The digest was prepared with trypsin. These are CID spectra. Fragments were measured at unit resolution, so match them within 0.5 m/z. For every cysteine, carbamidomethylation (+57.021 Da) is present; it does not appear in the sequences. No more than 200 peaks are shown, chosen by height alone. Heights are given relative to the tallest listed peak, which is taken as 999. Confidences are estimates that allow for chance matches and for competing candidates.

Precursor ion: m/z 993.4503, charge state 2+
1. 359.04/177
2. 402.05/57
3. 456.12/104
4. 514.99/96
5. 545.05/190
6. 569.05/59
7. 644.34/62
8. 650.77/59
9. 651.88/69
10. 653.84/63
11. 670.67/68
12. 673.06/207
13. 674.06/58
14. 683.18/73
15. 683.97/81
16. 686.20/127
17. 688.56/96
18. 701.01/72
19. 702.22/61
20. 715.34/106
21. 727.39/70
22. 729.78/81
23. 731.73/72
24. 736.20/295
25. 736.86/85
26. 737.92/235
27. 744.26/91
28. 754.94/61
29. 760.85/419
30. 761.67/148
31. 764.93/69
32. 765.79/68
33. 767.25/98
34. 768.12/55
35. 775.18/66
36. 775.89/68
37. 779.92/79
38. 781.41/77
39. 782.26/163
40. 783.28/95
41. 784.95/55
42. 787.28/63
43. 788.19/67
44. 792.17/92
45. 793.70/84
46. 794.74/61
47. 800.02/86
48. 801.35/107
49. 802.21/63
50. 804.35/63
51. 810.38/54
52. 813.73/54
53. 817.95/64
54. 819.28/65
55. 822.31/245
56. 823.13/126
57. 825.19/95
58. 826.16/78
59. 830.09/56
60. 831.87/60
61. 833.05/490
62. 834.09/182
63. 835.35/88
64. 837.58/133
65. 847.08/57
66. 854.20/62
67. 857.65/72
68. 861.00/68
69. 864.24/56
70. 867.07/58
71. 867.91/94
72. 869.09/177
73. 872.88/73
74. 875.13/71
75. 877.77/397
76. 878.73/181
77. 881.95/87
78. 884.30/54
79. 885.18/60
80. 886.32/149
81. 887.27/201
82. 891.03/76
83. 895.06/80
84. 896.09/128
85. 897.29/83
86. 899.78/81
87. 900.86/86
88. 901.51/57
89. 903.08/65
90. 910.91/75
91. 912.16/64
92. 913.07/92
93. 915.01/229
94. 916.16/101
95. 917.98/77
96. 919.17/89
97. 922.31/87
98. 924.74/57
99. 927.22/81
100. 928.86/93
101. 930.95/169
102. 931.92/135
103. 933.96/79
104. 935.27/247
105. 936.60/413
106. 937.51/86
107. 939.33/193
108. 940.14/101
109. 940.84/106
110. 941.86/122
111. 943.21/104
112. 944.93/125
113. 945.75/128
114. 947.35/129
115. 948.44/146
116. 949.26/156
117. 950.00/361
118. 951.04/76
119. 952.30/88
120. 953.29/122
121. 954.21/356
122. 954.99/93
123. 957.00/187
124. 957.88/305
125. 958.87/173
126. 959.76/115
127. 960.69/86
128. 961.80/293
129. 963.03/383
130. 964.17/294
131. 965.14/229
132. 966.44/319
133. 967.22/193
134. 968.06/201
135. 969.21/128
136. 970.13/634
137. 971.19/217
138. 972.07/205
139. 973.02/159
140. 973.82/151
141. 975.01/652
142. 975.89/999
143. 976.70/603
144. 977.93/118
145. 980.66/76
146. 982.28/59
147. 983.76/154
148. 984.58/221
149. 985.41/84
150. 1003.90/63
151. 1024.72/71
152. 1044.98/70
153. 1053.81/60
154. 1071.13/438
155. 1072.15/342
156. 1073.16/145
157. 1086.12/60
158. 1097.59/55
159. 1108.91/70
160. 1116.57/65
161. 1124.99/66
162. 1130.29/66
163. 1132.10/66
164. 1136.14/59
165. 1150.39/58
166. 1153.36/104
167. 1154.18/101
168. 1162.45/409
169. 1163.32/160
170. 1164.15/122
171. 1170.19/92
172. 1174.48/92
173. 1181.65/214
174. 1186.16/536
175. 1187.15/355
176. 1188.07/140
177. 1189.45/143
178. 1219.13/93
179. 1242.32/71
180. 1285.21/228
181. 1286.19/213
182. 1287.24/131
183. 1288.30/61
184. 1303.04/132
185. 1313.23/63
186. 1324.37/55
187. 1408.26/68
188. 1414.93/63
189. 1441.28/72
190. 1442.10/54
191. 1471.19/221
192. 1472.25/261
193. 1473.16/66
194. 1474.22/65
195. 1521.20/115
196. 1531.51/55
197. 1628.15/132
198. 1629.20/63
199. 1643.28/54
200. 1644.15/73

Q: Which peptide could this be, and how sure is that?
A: ITQGDWVDTHCQWSPR
Confidence: very high, 99%

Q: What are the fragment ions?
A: 359.04 y3, 545.05 y4, 673.06 y5, 833.05 y6, 970.13 y7, 1071.13 y8, 1186.16 y9, 1285.21 y10, 1471.19 y11, 736.20 y11^2, 793.70 y12^2, 822.31 y13^2, 886.32 y14^2, 936.60 y15^2, 514.99 b5, 701.01 b6, 800.02 b7, 915.01 b8, 1153.36 b10, 1313.23 b11, 1441.28 b12, 683.18 b6-H2O, 683.97 b6-NH3, 782.26 b7-H2O, 1136.14 b10-NH3, 674.06 y5 13C, 783.28 b7-H2O 13C, 834.09 y6 13C, 916.16 b8 13C, 971.19 y7 13C, 1072.15 y8 13C, 1187.15 y9 13C, 1286.19 y10 13C, 1442.10 b12 13C